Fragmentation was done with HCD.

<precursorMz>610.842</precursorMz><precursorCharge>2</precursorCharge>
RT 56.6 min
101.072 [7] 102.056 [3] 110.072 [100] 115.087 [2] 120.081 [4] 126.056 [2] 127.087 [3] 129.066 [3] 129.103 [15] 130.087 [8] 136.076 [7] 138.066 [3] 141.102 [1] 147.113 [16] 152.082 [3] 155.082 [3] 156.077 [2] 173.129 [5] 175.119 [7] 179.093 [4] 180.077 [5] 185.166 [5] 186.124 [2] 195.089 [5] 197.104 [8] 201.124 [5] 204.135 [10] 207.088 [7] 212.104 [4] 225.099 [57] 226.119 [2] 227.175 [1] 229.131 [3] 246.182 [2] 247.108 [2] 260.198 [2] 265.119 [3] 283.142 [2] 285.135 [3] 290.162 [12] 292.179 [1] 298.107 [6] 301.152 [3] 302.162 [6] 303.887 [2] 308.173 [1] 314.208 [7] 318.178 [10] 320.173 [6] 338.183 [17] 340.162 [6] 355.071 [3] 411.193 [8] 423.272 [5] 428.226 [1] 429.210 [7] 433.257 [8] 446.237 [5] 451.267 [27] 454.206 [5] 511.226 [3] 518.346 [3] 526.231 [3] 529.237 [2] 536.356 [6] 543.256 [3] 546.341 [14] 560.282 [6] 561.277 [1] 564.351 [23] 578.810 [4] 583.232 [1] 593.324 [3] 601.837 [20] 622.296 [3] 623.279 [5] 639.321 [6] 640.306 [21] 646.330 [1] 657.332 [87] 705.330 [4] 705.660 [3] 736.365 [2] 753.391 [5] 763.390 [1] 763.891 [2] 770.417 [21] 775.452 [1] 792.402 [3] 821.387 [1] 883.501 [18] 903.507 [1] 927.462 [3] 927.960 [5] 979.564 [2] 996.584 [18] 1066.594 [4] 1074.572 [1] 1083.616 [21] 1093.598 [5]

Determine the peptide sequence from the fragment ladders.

The precursor m/z of 610.842 at charge 2+ translates to a neutral mass of 1219.669 Da.

We read the y series from the C-terminus, starting from water plus a proton (19.018):
y1 147.113: +128.095 = K
y2 204.135: +57.022 = G
y3 318.178: +114.043 = N
y4 446.237: +128.059 = Q
y5 560.282: +114.045 = N
y6 657.332: +97.050 = P
y7 770.417: +113.085 = L/I
y8 883.501: +113.084 = L/I
y9 996.584: +113.083 = L/I
y10 1083.616: +87.032 = S
The last y ion falls 137.06 short of MH+, which corresponds to H

b-ion ladder, read starting at the N-terminus, from a single proton (1.007):
b2 225.099: +224.092 = a mass that would fit H + S
b3 338.183: +113.084 = L/I
b4 451.267: +113.084 = L/I
b5 564.351: +113.084 = L/I
b7 775.452: +211.101 = a mass that would fit N + P
b8 903.507: +128.055 = Q
b10 1074.572: +171.065 = a mass that would fit G + N
From the last b ion up to MH+ less water: 128.09 = K

The matched sequence, HSILLPNQNGK, has a theoretical mass of 1219.667 Da. The ladders do not distinguish L from I.

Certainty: 99%
Fragment annotation: 110.072 [imm. H], 657.332 [y6], 225.099 [b2], 451.267 [b4], 564.351 [b5], 770.417 [y7], 640.306 [y6-NH3], 1083.616 [y10], 601.837 [prec-H2O^2], 883.501 [y8], 996.584 [y9], 338.183 [b3], 147.113 [y1], 129.103 [y1-H2O], 546.341 [b5-H2O], 318.178 [y3], 204.135 [y2], 197.104 [a2], 433.257 [b4-H2O], 130.087 [y1-NH3], 429.210 [y4-NH3], 207.088 [b2-H2O], 101.072 [imm. Q], 314.208 [internal SIL], 320.173 [b3-H2O], 536.356 [a5], 560.282 [y5], 340.162 [internal PNQ], 446.237 [y4], 753.391 [y7-NH3], 173.129 [internal SI-CO], 423.272 [a4], 201.124 [internal SI], 454.206 [internal PNQN], 212.104 [internal PN], 1066.594 [y10-NH3], 301.152 [y3-NH3], 543.256 [y5-NH3], 511.226 [internal PNQNG], 186.124 [y2-H2O], 979.564 [y9-NH3], 428.226 [y4-H2O], 227.175 [internal IL], 775.452 [b7], 1074.572 [b10], 903.507 [b8]